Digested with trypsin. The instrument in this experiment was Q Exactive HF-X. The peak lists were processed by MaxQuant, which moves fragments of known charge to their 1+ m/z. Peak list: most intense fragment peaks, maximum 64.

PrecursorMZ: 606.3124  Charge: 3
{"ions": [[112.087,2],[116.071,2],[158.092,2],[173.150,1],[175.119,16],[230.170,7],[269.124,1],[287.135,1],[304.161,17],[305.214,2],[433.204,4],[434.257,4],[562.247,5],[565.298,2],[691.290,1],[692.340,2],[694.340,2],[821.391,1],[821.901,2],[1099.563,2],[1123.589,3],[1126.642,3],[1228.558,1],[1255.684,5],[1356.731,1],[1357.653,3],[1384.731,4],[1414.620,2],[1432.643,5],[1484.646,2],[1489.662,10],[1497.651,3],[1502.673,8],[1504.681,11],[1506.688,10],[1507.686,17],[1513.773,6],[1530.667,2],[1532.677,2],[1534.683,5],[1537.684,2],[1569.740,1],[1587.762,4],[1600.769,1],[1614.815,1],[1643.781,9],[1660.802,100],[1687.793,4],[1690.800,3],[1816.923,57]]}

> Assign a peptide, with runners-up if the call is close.
[TMTpro]-EMEK[TMTpro]EEEER (prob. 99%)

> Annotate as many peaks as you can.
175.119 y1 | 304.161 y2 | 433.204 y3 | 562.247 y4 | 691.290 y5 | 1123.589 y6 | 692.340 y8^2 | 434.257 b1 | 565.298 b2 | 694.340 b3 | 1126.642 b4 | 1255.684 b5 | 1384.731 b6 | 1513.773 b7 | 158.092 y1-17 | 287.135 y2-17 | 1356.731 a6 | 1816.923 precursor | 112.087 imm. R-17 | 305.214 cleaved tag

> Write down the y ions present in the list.
y1, y2, y3, y4, y5, y6 and y8.